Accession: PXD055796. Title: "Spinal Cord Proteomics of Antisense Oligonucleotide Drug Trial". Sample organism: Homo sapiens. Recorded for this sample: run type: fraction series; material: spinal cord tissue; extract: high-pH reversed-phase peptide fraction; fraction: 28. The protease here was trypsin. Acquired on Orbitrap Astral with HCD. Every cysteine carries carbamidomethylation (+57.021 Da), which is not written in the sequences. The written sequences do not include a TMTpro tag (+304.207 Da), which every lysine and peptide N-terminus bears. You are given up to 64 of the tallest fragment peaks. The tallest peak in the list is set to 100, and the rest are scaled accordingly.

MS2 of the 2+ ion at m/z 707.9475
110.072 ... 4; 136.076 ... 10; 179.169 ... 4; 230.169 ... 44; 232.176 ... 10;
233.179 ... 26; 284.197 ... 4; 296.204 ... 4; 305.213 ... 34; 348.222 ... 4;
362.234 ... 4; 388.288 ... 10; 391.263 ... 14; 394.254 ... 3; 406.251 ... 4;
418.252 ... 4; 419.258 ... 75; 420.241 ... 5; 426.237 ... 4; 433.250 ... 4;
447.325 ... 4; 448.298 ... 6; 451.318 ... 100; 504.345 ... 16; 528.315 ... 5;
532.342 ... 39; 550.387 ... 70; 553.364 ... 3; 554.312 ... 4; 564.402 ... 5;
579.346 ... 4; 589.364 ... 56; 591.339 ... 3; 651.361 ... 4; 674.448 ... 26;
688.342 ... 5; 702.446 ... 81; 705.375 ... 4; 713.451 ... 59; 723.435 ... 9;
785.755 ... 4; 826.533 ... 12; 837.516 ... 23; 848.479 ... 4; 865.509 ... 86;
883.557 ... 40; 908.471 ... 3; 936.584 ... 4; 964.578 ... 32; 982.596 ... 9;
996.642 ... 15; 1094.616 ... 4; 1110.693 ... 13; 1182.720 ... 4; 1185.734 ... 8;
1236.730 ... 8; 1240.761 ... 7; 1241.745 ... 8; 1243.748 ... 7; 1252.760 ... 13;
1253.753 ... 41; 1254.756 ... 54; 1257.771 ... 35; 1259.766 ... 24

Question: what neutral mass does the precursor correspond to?
From (m/z − 1.00728) × 2 we get 1413.880 Da.

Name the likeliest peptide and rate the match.
NLGLYVK
Reliability: 0.99
Alternatives: none in contention

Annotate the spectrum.
451.318 [y(1)]; 550.387 [y(2)]; 713.451 [y(3)]; 826.533 [y(4)]; 883.557 [y(5)]; 996.642 [y(6)]; 419.258 [b(1)]; 532.342 [b(2)]; 589.364 [b(3)]; 702.446 [b(4)]; 865.509 [b(5)]; 964.578 [b(6)]; 848.479 [b(5)-17]; 391.263 [a(1)]; 504.345 [a(2)]; 674.448 [a(4)]; 837.516 [a(5)]; 936.584 [a(6)]; 284.197 [internal LGL]; 136.076 [Y immonium]; 305.213 [cleaved tag]

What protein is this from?
Neutral alpha-glucosidase AB (GANAB, Q14697), residues 485 to 491.

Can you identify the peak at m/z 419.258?
The peak at m/z 419.258 belongs to b(1), i.e. the first residue (N), charge 1+.

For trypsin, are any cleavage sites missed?
None.

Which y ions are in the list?
y1, y2, y3, y4, y5 and y6.